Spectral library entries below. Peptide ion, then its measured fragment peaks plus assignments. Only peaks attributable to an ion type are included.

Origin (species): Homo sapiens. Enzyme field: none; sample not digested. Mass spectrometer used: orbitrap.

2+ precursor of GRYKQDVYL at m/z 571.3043
m=136.076 h=999 = Imm-Y
m=748.373 h=596 = b6+
m=819.447 h=297 = a7+
m=847.441 h=70 = b7+
m=295.166 h=55 = y2+
m=505.288 h=54 = b4+
m=633.342 h=41 = b5+
m=132.102 h=41 = y1+
m=197.103 h=33 = b2-NH3+
m=214.130 h=29 = b2+
m=366.177 h=27 = b6-NH3++
m=730.364 h=24 = b6-H2O+
m=308.172 h=22 = b5-H2O++
Est. probability: 99%

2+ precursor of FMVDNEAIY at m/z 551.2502
m=136.076 h=999 = Imm-Y
m=182.081 h=710 = y1+
m=120.081 h=590 = Imm-F
m=279.117 h=211 = b2+
m=251.122 h=161 = a2+
m=359.120 h=138 = internal DNE
m=430.157 h=126 = internal DNEA
m=736.298 h=106 = b6+
m=244.093 h=106 = internal NE
m=315.130 h=101 = internal NEA
m=230.077 h=87 = internal DN
m=295.166 h=70 = y2+
m=329.146 h=63 = internal VDN
m=493.212 h=62 = b4+
m=458.189 h=57 = internal VDNE
m=607.255 h=43 = b5+
m=297.120 h=34 = internal NEA-H2O
m=378.184 h=34 = b3+
Est. probability: 99%

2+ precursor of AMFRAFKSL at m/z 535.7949
m=120.081 h=999 = Imm-F
m=852.454 h=340 = b7+
m=696.365 h=301 = a6+
m=175.090 h=184 = a2+
m=939.486 h=159 = b8+
m=724.360 h=147 = b6+
m=868.505 h=131 = y7+
m=219.134 h=123 = y2+
m=132.102 h=119 = y1+
m=506.255 h=104 = b4+
m=203.085 h=74 = b2+
m=577.292 h=46 = b5+
m=201.124 h=41 = y2-H2O+
m=999.544 h=29 = y8+
m=549.299 h=28 = a5+
m=921.482 h=26 = b8-H2O+
Est. probability: 99%

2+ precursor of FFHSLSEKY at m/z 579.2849
m=120.081 h=999 = Imm-F
m=136.076 h=940 = Imm-Y
m=110.071 h=892 = Imm-H
m=432.202 h=290 = b3+
m=310.176 h=172 = y2+
m=182.081 h=168 = y1+
m=295.140 h=163 = b2+
m=267.149 h=149 = a2+
m=863.424 h=124 = y7+
m=501.225 h=120 = b4-H2O+
m=414.193 h=106 = b3-H2O+
m=519.235 h=101 = b4+
m=726.369 h=91 = y6+
Est. probability: 99%

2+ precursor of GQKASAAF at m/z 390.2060
m=120.081 h=999 = Imm-F
m=166.086 h=544 = y1+
m=543.289 h=80 = b6+
m=385.219 h=57 = b4+
m=237.124 h=54 = y2+
m=169.061 h=48 = b2-NH3+
m=212.103 h=47 = internal ASA-H2O
m=186.087 h=44 = b2+
m=358.208 h=42 = internal KASA
m=594.324 h=42 = y6+
m=301.150 h=36 = internal ASAA
m=367.209 h=34 = b4-H2O+
m=525.278 h=31 = b6-H2O+
m=297.156 h=29 = b3-NH3+
m=230.114 h=27 = internal ASA
m=368.193 h=26 = b4-NH3+
m=614.324 h=22 = b7+
m=454.240 h=22 = b5-H2O+
Est. probability: 98%

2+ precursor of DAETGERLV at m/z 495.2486
m=674.383 h=999 = y6+
m=159.076 h=977 = a2+
m=573.335 h=755 = y5+
m=187.071 h=431 = b2+
m=803.426 h=366 = y7+
m=785.413 h=240 = y7-H2O+
m=387.271 h=135 = y3+
m=516.314 h=111 = y4+
m=316.114 h=97 = b3+
m=444.219 h=74 = internal TGER
m=118.086 h=65 = y1+
m=343.171 h=59 = internal GER
Est. probability: 99%